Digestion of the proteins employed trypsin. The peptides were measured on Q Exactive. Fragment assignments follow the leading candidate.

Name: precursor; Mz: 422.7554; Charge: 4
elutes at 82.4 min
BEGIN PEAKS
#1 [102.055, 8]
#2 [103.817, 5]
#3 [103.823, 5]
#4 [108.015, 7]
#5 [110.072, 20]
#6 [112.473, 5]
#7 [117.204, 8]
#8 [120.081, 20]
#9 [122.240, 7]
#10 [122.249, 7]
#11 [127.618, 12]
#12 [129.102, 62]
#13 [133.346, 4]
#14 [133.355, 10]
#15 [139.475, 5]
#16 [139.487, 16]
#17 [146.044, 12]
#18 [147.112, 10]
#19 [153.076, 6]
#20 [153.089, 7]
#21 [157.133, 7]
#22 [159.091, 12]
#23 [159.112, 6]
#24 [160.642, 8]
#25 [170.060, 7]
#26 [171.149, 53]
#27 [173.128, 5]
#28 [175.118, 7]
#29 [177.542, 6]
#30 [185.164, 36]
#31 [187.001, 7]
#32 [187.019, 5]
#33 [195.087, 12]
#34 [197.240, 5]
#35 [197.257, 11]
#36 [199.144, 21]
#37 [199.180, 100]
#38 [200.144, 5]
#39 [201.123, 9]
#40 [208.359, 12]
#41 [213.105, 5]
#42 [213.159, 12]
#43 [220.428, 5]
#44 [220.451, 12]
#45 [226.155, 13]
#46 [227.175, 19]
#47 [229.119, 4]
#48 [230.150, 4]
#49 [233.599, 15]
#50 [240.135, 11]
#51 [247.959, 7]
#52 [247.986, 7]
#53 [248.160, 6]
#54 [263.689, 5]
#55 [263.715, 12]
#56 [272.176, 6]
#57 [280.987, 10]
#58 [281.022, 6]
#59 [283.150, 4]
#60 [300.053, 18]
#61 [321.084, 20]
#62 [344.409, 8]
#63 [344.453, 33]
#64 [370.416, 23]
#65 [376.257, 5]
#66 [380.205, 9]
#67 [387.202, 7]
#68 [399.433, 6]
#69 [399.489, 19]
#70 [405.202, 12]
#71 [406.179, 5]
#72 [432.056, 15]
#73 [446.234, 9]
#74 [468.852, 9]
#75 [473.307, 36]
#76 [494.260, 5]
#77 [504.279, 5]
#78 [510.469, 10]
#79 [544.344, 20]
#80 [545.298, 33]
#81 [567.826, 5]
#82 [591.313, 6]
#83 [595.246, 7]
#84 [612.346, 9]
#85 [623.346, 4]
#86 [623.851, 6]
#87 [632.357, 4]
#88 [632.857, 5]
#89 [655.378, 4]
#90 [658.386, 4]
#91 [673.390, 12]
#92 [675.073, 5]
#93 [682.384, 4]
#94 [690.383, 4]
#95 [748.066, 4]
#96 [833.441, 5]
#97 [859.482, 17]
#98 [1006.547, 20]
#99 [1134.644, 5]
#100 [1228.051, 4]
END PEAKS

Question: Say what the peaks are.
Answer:
102.06 → imm E
120.08 → imm F
129.10 → y1-H2O
147.11 → y1
199.18 → a2
227.18 → b2
230.15 → y2-H2O
248.16 → y2
376.26 → y3
473.31 → y4
504.28 → internal VEKF
544.34 → y5
567.83 → y10^2
623.35 → y11-H2O^2
623.85 → y11-H2O^2 iso1
632.36 → y11^2
632.86 → y11^2 iso1
655.38 → y6-H2O
673.39 → y6
859.48 → y8
1006.55 → y9
1134.64 → y10

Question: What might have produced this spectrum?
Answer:
  LIVVEKFSVEAPKTK, 0.99

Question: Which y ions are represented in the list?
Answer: y1, y2, y3, y4, y5, y6, y8, y9, y10 and y11.

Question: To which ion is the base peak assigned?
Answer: The peak at m/z 199.180 is a2: the first 2 residues (LI), charge 1+, minus CO.

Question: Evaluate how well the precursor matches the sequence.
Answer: theoretical_mz=422.7553; error=+0.3 ppm.